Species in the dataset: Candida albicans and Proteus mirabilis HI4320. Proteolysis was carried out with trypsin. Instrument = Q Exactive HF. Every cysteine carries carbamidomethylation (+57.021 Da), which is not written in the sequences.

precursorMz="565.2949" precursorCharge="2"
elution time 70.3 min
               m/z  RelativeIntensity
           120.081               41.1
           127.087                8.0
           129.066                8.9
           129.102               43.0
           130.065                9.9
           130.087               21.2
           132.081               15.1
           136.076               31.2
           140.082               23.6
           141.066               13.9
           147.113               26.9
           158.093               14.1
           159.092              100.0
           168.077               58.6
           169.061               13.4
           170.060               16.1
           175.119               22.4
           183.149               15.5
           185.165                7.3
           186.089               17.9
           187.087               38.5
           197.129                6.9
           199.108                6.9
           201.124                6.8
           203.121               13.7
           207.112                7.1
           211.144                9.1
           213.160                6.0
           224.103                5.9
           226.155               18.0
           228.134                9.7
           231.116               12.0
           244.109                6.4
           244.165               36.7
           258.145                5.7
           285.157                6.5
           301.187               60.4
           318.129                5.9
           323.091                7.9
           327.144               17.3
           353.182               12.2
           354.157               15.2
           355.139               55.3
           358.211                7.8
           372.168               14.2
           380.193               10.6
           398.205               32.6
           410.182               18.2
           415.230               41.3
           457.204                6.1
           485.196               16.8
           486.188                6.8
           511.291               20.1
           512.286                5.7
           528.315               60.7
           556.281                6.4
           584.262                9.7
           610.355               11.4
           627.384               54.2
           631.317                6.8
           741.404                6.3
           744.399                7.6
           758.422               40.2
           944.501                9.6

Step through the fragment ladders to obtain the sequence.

The precursor is at m/z 565.2949, its charge is 2+, and its neutral mass is 1128.575 Da.

Series: y; read from: C-terminus; start: water plus a proton (19.018):
y1 147.113: +128.095 = K
y2 244.165: +97.052 = P
y3 301.187: +57.022 = G
y4 415.230: +114.043 = N
y5 528.315: +113.085 = L/I
y6 627.384: +99.069 = V
y7 758.422: +131.038 = M
y8 944.501: +186.079 = W
Spacing between the final y ion and MH+: 185.08 = a gap that fits A + N, or G + Q (order open)

The b series goes from the N-terminus, and its starting value is a proton (1.007):
b2 186.089: +185.082 = a gap that fits A + N, or G + Q (order open)
b3 372.168: +186.079 = W

Sequence with mass gaps: [185.082]WMVLNGPK. Leu and Ile weigh the same, so both are written L.

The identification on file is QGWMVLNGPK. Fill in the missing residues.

- QG: calculated 185.080, observed 185.082
Whole peptide: calculated 1128.575 Da, measured 1128.575.

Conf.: 0.99
Explained peaks: 129.102 = y1-H2O | 130.087 = y1-NH3 | 147.113 = y1 | 158.093 = a2 | 159.092 = W immonium | 168.077 = b2-H2O | 169.061 = b2-NH3 | 185.165 = internal VL-CO | 186.089 = b2 | 203.121 = internal MV-CO | 213.160 = internal VL | 226.155 = y2-H2O | 228.134 = internal LN | 231.116 = internal MV | 244.109 = internal GW | 244.165 = y2 | 285.157 = internal LNG | 301.187 = y3 | 318.129 = internal WM | 354.157 = b3-H2O | 355.139 = b3-NH3 | 372.168 = b3 | 398.205 = y4-NH3 | 415.230 = y4 | 485.196 = b4-H2O | 511.291 = y5-NH3 | 528.315 = y5 | 584.262 = b5-H2O | 610.355 = y6-NH3 | 627.384 = y6 | 741.404 = y7-NH3 | 758.422 = y7 | 944.501 = y8